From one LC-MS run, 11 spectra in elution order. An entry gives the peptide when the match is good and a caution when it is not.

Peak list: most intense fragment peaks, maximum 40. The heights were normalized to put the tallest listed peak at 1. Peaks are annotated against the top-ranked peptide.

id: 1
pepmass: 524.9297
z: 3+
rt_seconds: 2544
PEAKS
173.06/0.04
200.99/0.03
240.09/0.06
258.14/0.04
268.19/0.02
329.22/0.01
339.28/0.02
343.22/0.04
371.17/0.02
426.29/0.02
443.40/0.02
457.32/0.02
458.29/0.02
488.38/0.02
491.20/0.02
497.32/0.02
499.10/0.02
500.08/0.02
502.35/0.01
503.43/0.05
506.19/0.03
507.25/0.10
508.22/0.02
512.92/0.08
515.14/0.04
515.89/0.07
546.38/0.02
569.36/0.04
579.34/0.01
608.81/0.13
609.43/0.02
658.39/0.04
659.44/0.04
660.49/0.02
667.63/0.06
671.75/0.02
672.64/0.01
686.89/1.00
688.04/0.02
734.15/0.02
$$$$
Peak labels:
mz,ion
173.06,a2
200.99,b2
240.09,b3-18
339.28,b4-18
507.25,y8-18^2
608.81,y10^2
658.39,y11^2
686.89,y12^2
Suggested sequence: SIGVGQYQHDVNQK (90%)
Bond coverage: 3 of 13 | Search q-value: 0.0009

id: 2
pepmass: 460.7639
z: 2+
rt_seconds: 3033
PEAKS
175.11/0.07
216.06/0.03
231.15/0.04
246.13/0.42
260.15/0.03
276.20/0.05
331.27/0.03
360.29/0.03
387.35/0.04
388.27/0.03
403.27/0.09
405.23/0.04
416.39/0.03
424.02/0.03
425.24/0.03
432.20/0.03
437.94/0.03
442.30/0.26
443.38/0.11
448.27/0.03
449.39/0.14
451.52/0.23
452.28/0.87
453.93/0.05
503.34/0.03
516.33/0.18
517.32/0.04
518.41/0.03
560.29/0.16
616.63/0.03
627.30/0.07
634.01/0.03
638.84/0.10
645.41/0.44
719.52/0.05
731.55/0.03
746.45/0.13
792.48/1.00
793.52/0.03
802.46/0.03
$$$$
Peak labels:
mz,ion
175.11,y1
276.20,b2
387.35,b3-18
403.27,y3
405.23,b3
451.52,prec-18^2
516.33,y4
517.32,y4+i
627.30,y5-18
645.41,y5
746.45,b6
792.48,y6
793.52,y6+i
Suggested sequence: KFEIIDR (99%)
Bond coverage: 5 of 6 | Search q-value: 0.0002

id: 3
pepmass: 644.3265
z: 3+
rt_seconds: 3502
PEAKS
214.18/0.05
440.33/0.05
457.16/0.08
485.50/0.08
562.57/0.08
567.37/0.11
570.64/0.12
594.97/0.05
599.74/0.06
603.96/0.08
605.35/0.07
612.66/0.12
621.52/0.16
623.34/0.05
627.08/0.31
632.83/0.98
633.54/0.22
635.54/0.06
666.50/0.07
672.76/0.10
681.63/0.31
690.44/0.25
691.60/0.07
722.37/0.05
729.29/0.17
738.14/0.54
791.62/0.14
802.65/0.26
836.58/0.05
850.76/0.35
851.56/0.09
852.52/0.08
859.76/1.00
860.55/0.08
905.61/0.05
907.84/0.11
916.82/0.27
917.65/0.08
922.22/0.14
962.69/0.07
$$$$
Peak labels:
mz,ion
214.18,b2
440.33,b4-17
457.16,b4
485.50,b8^2
570.64,b5 or b10^2
612.66,b11-18^2
621.52,b11^2
633.54,y5
681.63,y12^2
690.44,y6
691.60,y6+i
729.29,y13-18^2
738.14,y13^2
791.62,y7
802.65,y14^2
850.76,y15-18^2
859.76,y15^2
905.61,y8
907.84,y16-18^2
916.82,y16^2
962.69,y9
Suggested sequence: VNNEIRQDGNTGEMILK (99%)
Bond coverage: 10 of 16 | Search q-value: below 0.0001

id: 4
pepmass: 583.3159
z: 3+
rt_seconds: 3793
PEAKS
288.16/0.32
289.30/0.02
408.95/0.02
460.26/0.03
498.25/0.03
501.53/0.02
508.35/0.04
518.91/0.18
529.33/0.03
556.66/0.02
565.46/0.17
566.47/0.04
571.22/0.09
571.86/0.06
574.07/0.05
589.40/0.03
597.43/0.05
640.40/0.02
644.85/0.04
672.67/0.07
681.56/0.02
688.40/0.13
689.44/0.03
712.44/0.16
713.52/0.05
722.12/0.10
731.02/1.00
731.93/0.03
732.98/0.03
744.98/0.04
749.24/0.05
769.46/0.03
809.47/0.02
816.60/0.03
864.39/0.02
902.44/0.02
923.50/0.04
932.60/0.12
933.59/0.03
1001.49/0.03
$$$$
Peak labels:
mz,ion
288.16,y2
408.95,y7^2
460.26,y4
498.25,b4
518.91,y9^2
571.22,y5-18 or b10-18^2
589.40,y5
597.43,b5
644.85,b11^2
688.40,y6
689.44,y6+i
712.44,b6
713.52,b6+i
722.12,b13-18^2
731.02,b13^2
769.46,b7
816.60,y7
932.60,b8
933.59,b8+i
Suggested sequence: IREVVDGYKVEGDLR (99%)
Bond coverage: 9 of 14 | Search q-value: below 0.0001

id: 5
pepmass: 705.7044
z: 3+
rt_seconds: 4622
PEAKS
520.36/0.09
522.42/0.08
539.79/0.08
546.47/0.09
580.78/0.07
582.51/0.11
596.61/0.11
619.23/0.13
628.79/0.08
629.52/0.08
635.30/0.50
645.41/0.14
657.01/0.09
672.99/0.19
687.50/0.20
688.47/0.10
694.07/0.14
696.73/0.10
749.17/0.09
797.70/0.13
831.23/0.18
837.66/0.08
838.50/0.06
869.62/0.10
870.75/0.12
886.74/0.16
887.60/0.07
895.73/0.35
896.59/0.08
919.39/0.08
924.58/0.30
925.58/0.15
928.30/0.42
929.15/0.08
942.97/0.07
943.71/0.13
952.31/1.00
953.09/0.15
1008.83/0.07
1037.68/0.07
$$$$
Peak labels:
mz,ion
522.42,y4
539.79,b9^2
596.61,b10^2
635.30,y16^3
645.41,y11^2
672.99,y17^3
797.70,b14^2
831.23,y14^2
895.73,y15^2
924.58,y8
925.58,y8+i
928.30,b16^2
942.97,y16-18^2
952.31,y16^2
1008.83,y17^2
1037.68,y9
Suggested sequence: VLIENEKDHLSAEDVYLK (99%)
Bond coverage: 9 of 17 | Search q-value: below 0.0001

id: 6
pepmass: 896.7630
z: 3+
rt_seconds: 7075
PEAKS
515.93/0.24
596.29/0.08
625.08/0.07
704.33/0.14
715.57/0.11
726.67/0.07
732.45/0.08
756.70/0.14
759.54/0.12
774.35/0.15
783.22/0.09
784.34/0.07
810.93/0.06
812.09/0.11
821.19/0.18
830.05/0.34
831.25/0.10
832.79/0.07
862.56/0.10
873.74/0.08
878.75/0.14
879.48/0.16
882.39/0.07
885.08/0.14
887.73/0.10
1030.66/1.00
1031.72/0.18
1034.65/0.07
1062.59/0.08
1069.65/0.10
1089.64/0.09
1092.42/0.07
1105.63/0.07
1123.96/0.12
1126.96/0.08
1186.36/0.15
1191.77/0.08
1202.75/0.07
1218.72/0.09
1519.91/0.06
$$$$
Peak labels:
mz,ion
515.93,y9^2
704.33,b7-18
715.57,y6
830.05,b15^2
862.56,y7
878.75,b16^2
1030.66,y9
1031.72,y9+i
1034.65,y18^2
1186.36,y21^2
Suggested sequence: EGMTSDTYTKVDDSQPAFINDILK (90%)
Bond coverage: 6 of 23 | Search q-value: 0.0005

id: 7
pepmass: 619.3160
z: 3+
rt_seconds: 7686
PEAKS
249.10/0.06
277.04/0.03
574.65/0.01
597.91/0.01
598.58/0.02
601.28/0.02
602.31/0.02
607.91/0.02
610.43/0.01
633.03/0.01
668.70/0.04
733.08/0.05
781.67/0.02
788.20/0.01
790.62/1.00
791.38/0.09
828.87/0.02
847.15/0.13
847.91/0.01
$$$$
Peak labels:
mz,ion
249.10,a2
277.04,b2
733.08,y12^2
790.62,y13^2
847.15,y14^2
Suggested sequence: YLDEALEEYINDLKK (90%)
Bond coverage: 3 of 14 | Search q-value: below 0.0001

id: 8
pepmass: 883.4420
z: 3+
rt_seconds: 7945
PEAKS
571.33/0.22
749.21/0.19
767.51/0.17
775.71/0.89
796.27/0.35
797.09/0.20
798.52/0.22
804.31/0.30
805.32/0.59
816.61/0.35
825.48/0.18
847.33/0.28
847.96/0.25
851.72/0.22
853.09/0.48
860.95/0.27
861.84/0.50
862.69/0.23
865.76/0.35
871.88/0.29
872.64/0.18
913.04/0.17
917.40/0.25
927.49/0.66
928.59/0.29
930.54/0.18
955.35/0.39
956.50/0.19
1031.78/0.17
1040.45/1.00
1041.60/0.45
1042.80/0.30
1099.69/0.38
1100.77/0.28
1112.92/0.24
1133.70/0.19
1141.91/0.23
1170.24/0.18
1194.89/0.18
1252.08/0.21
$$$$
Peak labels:
mz,ion
571.33,y5
775.71,y14^2
798.52,y7
805.32,b16^2
825.48,b8-17
847.33,y16^2
861.84,b17^2
927.49,y8
928.59,y8+i
955.35,b9
956.50,b9+i
1040.45,y9
1041.60,y9+i
1099.69,b11
1100.77,b11+i
1141.91,b22^2
1170.24,b23^2
1252.08,b24^2
Suggested sequence: IHTNFDGGIGSPINNAIENLGFGYK (90%)
Bond coverage: 9 of 24 | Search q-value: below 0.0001

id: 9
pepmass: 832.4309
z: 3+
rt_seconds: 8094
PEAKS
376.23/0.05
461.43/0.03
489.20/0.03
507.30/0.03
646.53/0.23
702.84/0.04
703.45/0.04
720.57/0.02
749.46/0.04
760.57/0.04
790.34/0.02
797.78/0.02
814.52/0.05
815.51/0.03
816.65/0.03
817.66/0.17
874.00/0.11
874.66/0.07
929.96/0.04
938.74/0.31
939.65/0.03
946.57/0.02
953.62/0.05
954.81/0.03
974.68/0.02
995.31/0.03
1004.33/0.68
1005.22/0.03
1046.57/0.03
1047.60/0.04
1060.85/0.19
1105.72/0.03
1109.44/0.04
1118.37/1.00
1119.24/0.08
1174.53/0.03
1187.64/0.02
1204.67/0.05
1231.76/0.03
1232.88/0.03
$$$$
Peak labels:
mz,ion
376.23,b3
489.20,b4
646.53,y11^2
749.46,b6
760.57,y13^2
790.34,y7
817.66,y14^2
874.00,y15^2
938.74,y16^2
953.62,y8
954.81,y8+i
1004.33,y17^2
1060.85,y18^2
1118.37,y19^2
1204.67,b10
Suggested sequence: FIDIMELNDIPLKYEDVQTAK (99%)
Bond coverage: 10 of 20 | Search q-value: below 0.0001

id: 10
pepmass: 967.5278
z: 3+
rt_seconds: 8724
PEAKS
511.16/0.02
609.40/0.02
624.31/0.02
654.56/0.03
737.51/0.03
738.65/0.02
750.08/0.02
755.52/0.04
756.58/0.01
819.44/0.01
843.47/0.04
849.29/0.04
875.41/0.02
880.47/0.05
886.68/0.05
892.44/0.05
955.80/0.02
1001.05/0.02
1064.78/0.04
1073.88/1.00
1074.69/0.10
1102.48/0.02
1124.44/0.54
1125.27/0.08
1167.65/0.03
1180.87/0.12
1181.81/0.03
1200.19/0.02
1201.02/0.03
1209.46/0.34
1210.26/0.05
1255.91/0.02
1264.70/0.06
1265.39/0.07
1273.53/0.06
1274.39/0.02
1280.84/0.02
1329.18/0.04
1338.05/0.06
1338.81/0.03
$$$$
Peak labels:
mz,ion
654.56,b6
737.51,b7-18
755.52,b7
756.58,b7+i
1073.88,y19^2
1124.44,y20^2
1167.65,y10
1180.87,y21^2
1209.46,y22^2
1264.70,b12
1273.53,y23^2
1280.84,y11
1338.05,y24^2
Suggested sequence: LIEQGLTPEGLLNEILGEDHVQILEK (90%)
Bond coverage: 9 of 25 | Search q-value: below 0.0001

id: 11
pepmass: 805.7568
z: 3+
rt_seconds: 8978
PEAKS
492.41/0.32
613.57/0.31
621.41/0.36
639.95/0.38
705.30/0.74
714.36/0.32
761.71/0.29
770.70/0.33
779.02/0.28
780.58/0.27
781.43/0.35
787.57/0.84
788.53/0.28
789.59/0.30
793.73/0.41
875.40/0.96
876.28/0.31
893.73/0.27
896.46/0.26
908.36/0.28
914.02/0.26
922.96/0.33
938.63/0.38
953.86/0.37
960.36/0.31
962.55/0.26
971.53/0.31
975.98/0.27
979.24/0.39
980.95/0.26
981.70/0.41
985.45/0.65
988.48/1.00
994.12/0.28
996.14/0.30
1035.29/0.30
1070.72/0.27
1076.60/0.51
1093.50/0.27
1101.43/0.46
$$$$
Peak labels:
mz,ion
714.36,b14^2
875.40,y8
876.28,y8+i
893.73,y17^2
914.02,b18^2
988.48,y9
994.12,y19^2
1070.72,b21^2
1101.43,y10 or y21^2
Suggested sequence: VDTIAEGIELATTLIDNGEALEK (60%)

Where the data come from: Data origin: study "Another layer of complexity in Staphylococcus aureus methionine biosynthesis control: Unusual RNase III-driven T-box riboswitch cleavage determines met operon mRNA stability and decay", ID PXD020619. The sample was taken from Staphylococcus aureus subsp. aureus str. Newman. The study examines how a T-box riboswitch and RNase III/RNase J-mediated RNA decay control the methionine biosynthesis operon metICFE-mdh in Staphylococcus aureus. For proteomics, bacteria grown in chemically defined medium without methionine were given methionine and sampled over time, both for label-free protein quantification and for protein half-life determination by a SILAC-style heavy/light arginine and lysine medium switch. Digestion protease: trypsin. Fragmentation: CID. Fragment tolerance: 0.5 m/z.